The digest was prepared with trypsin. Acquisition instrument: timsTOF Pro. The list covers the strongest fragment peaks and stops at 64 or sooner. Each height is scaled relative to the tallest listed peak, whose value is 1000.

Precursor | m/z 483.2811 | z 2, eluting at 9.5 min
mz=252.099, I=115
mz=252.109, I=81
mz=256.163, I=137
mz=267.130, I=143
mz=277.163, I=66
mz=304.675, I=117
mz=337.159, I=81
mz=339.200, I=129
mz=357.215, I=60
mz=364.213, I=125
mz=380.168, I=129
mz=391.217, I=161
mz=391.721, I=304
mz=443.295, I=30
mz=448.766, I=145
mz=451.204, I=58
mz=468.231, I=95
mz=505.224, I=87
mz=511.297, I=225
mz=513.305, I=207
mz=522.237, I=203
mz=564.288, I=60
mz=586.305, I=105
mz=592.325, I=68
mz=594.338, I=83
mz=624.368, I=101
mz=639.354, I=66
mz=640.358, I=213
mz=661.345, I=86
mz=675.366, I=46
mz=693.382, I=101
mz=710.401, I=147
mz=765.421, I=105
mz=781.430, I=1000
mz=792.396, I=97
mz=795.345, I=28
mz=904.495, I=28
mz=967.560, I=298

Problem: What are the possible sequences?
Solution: ALAAQHNLK
Confidence: 0.99

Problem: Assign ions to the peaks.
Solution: 511.297 [y4], 639.354 [y5], 710.401 [y6], 781.430 [y7], 391.217 [y7^2+], 256.163 [b3], 592.325 [b6], 357.215 [y3-NH3], 337.159 [int AQH], 380.168 [int QHN], 451.204 [int AQHN]

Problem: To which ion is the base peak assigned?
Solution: That peak, m/z 781.430, is y7: the last 7 residues (AAQHNLK), charge 1+.